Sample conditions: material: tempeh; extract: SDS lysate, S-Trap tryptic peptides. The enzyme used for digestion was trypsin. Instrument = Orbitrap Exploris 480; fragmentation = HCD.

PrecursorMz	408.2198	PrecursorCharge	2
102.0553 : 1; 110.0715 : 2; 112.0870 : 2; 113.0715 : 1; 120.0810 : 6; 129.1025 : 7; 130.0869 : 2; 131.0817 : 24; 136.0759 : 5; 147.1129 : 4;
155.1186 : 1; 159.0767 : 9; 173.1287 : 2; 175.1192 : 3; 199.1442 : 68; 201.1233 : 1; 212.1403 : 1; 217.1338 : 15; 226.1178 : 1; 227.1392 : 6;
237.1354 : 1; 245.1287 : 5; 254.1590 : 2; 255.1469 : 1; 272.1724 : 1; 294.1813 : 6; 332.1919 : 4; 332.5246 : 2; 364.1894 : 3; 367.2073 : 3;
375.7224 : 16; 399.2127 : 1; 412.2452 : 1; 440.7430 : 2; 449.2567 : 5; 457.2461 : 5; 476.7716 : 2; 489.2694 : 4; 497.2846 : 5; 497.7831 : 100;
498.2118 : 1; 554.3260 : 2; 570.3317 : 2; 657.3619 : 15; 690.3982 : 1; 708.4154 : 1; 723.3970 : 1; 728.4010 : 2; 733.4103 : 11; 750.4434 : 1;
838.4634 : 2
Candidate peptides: {"SASLYFK": "high, 99%"}
Modifications: none; Formula: C39H58N8O11; Calculated monoisotopic mass: 814.4225 Da; Mass error: +3.1 ppm; Share of listed intensity explained: 24%
Fragment annotation: 120.0810 imm(F) | 129.1025 y1-18 | 130.0869 y1-17 | 131.0817 a2 | 136.0759 imm(Y) | 147.1129 y1 | 159.0767 b2 | 294.1813 y2 | 364.1894 internal SLY | 399.2127 parent-18^2 | 457.2461 y3 | 570.3317 y4 | 657.3619 y5 | 728.4010 y6